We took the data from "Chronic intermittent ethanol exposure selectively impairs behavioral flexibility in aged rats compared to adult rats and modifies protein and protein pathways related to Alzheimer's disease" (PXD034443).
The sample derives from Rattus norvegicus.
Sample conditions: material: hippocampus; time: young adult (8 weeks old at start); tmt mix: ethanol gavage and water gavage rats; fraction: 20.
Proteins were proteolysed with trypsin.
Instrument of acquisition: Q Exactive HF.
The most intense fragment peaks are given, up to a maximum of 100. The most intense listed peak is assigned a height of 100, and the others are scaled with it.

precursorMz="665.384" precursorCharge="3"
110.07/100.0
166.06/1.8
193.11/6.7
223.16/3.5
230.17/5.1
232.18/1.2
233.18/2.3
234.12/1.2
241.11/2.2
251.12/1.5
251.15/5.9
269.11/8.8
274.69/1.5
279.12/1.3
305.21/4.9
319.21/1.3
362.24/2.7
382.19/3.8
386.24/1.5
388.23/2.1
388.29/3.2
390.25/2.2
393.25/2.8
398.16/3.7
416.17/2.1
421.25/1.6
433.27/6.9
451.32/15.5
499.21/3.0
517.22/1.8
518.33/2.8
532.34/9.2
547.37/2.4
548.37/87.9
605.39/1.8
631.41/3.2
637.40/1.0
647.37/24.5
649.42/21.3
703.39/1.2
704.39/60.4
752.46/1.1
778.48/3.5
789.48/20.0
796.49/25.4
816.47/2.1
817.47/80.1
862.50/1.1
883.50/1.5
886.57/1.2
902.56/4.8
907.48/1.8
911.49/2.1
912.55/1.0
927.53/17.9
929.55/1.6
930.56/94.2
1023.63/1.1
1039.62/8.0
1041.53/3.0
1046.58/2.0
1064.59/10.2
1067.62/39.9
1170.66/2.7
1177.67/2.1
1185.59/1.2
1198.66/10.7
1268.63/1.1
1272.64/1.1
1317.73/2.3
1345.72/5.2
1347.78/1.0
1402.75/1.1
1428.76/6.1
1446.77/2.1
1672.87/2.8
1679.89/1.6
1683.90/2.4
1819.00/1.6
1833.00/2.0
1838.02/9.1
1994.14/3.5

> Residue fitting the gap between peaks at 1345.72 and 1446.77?
Measured gap 101.05 versus residue mass 101.05: a match to threonine (T).

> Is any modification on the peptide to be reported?
Yes, this peptide carries a TMTpro tag on the N-terminus and a TMTpro tag on K13.

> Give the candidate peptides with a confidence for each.
[TMTpro]-GAVDGILHMFTPK[TMTpro] - very strong

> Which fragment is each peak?
immonium H at 110.07 | int(LH-CO) at 223.16 | int(HM-CO) at 241.11 | int(MF-CO) at 251.12 | int(LH) at 251.15 | int(HM) at 269.11 | y2 2+ at 274.69 | int(MF) at 279.12 | whole tag at 305.21 | b1 at 362.24 | int(LHM) at 382.19 | int(HMF) at 416.17 | int(GILH) at 421.25 | b2 at 433.27 | y1 at 451.32 | int(HMFT) at 517.22 | b3 at 532.34 | y2 at 548.37 | y3-H2O at 631.41 | b4 at 647.37 | y3 at 649.42 | b5 at 704.39 | y4-H2O at 778.48 | a6 at 789.48 | y4 at 796.49 | b6 at 817.47 | a7 at 902.56 | b7-H2O at 912.55 | y5 at 927.53 | b7 at 930.56 | a8 at 1039.62 | y6-H2O at 1046.58 | y6 at 1064.59 | b8 at 1067.62 | a9 at 1170.66 | y7 at 1177.67 | b9 at 1198.66 | a10 at 1317.73 | b10 at 1345.72 | y9 at 1347.78 | b11-H2O at 1428.76 | b11 at 1446.77 | precursor at 1994.14

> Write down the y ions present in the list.
y1, y2, y3, y4, y5, y6, y7 and y9.

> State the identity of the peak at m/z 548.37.
Assignment for m/z 548.37: y2, i.e. the last 2 residues (PK), charge 1+.

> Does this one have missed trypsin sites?
It has none.

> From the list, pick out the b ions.
b1, b2, b3, b4, b5, b6, b7, b8, b9, b10 and b11.